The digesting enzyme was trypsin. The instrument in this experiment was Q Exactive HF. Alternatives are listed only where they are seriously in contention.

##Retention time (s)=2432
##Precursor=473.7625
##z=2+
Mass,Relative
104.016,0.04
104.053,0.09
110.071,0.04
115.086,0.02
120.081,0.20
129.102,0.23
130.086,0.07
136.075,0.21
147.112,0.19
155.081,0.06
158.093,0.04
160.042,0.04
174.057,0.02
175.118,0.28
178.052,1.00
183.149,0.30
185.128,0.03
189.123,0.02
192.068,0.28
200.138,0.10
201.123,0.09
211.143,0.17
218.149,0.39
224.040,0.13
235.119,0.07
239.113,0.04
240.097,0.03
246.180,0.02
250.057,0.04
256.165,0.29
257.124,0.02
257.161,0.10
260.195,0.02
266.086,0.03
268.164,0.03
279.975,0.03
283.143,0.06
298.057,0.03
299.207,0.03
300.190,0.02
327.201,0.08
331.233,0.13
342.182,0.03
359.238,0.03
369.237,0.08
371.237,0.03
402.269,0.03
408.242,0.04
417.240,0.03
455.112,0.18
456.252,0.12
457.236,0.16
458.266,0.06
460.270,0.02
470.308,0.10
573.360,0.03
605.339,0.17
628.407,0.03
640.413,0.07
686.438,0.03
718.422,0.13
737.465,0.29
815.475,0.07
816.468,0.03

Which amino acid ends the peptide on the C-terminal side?
That is arginine (R).

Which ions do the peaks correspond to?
[(175.118, "y1"), (371.237, "y3"), (458.266, "y4"), (605.339, "y5"), (718.422, "y6"), (815.475, "y7"), (408.242, "y7++"), (342.182, "b3"), (158.093, "y1-NH3"), (257.161, "y2-NH3"), (104.053, "Imm-M"), (120.081, "Imm-F")]

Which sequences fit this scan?
1. MPLFSPVR: firm

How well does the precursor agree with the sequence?
Calculated m/z: 473.7626; error: -0.2 ppm.

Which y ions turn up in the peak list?
y1, y3, y4, y5, y6 and y7.